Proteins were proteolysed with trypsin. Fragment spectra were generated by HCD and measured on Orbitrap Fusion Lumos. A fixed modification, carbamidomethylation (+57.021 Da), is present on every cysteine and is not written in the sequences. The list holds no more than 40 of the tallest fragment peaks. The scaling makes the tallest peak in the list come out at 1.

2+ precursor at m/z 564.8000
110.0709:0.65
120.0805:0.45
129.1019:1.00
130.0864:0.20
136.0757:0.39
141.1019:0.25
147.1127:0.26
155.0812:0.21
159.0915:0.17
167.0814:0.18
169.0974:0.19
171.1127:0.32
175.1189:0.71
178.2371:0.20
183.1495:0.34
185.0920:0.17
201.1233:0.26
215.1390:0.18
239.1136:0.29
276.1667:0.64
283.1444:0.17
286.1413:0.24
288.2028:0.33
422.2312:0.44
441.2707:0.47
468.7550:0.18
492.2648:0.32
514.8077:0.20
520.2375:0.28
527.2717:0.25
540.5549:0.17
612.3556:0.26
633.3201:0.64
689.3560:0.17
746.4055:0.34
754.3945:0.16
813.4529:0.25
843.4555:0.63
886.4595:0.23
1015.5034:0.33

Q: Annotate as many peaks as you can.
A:
ion	m/z
y1 +R	175.1189
y2 +T	276.1667
y4 +ED	520.2375
y5 +L	633.3201
y6 +L	746.4055
y7 +P	843.4555
y7++	422.2312
y9 +GD	1015.5034
b2 +LG	171.1127
b3 +D	286.1413

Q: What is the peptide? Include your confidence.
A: LGDPLLEDTR
Certainty: 99%
Other contenders: none

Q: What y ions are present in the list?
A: y1, y2, y4, y5, y6, y7 and y9.

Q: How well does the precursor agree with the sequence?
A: The deviation from the calculated m/z of 564.7984 is +2.8 ppm.

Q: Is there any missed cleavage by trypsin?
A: No.